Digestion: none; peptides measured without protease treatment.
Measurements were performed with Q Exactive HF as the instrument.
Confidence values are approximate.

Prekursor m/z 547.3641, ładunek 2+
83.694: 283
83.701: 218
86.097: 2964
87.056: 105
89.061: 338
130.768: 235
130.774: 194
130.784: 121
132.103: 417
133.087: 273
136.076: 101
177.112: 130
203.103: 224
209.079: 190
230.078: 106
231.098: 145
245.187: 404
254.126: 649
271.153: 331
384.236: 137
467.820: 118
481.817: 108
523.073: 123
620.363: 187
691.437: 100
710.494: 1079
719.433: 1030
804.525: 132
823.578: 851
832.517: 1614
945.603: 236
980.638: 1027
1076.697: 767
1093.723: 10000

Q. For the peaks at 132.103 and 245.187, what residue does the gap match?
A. The interval measures 113.084 and matches leucine or isoleucine (L/I), residue mass 113.084.

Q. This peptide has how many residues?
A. It has 9 residues.

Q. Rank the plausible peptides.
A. NRLPRVLIL
Reliability: near certain, 99%

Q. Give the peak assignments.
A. y1 (132.103), y2 (245.187), y6 (710.494), y7 (823.578), b2 (271.153), b3 (384.236), b8²⁺ (481.817), b2-NH3 (254.126), b5-NH3 (620.363), b6-NH3 (719.433), b7-NH3 (832.517), b8-NH3 (945.603), a1 (87.056), prec (1093.723), imm. L/I (86.097)

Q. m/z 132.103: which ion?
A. m/z 132.103 represents y1, namely the last residue (L), charge 1+.

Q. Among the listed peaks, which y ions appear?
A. y1, y2, y6 and y7.

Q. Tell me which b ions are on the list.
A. b2, b3 and b8.

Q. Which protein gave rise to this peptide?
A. Ubiquitin carboxyl-terminal hydrolase 37 (USP37, Q86T82), residues 553 to 561.